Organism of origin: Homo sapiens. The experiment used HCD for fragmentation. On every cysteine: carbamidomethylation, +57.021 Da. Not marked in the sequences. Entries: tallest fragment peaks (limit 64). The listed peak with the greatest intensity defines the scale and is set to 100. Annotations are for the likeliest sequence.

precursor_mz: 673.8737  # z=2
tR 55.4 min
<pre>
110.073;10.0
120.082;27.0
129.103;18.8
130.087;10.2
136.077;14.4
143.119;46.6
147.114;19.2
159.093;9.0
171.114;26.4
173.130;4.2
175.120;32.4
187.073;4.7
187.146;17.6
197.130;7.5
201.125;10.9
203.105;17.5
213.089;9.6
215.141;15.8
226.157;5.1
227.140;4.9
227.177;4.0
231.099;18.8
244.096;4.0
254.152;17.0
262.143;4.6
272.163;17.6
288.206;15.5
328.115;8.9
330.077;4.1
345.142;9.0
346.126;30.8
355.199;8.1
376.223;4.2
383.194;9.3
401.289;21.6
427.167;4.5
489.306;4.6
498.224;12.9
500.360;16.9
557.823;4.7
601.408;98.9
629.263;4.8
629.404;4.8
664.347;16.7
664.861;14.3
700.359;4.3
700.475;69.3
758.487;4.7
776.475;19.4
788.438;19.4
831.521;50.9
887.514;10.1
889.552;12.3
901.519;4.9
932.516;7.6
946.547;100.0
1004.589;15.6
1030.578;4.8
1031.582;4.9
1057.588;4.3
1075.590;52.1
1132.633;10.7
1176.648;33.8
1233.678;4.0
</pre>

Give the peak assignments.
175.120 y1, 288.206 y2, 401.289 y3, 500.360 y4, 601.408 y5, 700.475 y6, 831.521 y7, 946.547 y8, 1075.590 y9, 1176.648 y10, 171.114 b2, 272.163 b3, 1057.588 y9-H2O, 254.152 b3-H2O, 383.194 b4-H2O, 498.224 b5-H2O, 629.263 b6-H2O, 143.119 a2, 173.130 internal VT-CO, 187.146 internal LT-CO, 197.130 internal LT-H2O, 201.125 internal VT, 203.105 internal TE-CO, 213.089 internal TE-H2O, 215.141 internal LT, 227.177 internal LI, 231.099 internal TE, 328.115 internal TED-H2O, 346.126 internal TED

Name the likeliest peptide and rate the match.
GLTEDMVTVLIR
Est. probability: 99%
Alternative assignments: none in contention

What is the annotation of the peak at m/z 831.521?
The m/z 831.521 peak is y7, meaning the last 7 residues (MVTVLIR), charge 1+.

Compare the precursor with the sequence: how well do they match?
The m/z should be 673.8710 in theory, so the error is +3.9 ppm.

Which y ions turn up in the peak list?
y1, y2, y3, y4, y5, y6, y7, y8, y9 and y10.

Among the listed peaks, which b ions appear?
b2 and b3.